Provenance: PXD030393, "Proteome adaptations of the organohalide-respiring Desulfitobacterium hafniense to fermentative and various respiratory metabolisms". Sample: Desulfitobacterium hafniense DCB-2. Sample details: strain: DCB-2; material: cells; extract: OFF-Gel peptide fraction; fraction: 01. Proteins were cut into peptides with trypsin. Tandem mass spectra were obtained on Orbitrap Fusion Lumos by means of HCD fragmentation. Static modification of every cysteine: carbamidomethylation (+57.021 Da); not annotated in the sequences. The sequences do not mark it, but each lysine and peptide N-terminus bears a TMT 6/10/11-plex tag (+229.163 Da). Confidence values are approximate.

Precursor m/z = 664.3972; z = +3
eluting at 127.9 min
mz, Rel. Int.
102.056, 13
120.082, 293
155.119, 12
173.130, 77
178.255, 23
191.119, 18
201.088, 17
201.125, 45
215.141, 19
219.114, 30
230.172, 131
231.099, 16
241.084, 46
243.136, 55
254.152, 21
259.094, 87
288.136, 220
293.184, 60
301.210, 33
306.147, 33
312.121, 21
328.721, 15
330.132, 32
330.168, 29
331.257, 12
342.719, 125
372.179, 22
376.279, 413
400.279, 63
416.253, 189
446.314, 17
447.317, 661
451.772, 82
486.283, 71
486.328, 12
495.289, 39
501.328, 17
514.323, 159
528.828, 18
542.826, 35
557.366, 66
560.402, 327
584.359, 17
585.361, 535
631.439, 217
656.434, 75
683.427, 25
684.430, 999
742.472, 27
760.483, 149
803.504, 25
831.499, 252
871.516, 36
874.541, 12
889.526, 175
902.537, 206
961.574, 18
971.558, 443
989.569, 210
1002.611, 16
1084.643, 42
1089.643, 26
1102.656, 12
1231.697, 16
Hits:
- AVNAVFASIEEALAK	99%
Calculated mass: 1990.1505 Da; Precursor error: +9.7 ppm; Intensity explained: 89%; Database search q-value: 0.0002; Source protein: Histone family protein DNA-binding protein (Dhaf_0135, B8FZC1); Taxon: Desulfitobacterium hafniense; Measured neutral mass: 1990.170 Da
Matched peaks: 102.06 [imm(E)], 120.08 [imm(F)], 173.13 [int(SI-CO)], 191.12 [int(FA-CO)], 201.09 [int(EA)], 201.13 [int(SI)], 215.14 [int(IE-CO)], 219.11 [int(FA)], 230.17 [cleaved tag], 231.10 [int(EE-CO)], 241.08 [int(EE-H2O)], 243.14 [int(IE)], 259.09 [int(EE)], 288.14 [int(FAS-H2O)], 301.21 [b1], 306.15 [int(FAS)], 312.12 [int(EEA-H2O)], 330.13 [int(EEA)], 330.17 [int(SIE)], 372.18 [int(IEE)], 376.28 [y1], 400.28 [b2], 447.32 [y2], 486.33 [a3], 514.32 [b3], 557.37 [a4], 560.40 [y3], 585.36 [b4], 631.44 [y4], 656.43 [a5], 684.43 [b5], 742.47 [y5-H2O], 760.48 [y5], 803.50 [a6], 831.50 [b6], 871.52 [y6-H2O], 874.54 [a7], 889.53 [y6], 902.54 [b7], 961.57 [a8], 971.56 [b8-H2O], 989.57 [b8], 1002.61 [y7], 1084.64 [b9-H2O], 1089.64 [y8], 1102.66 [b9], 1231.70 [b10]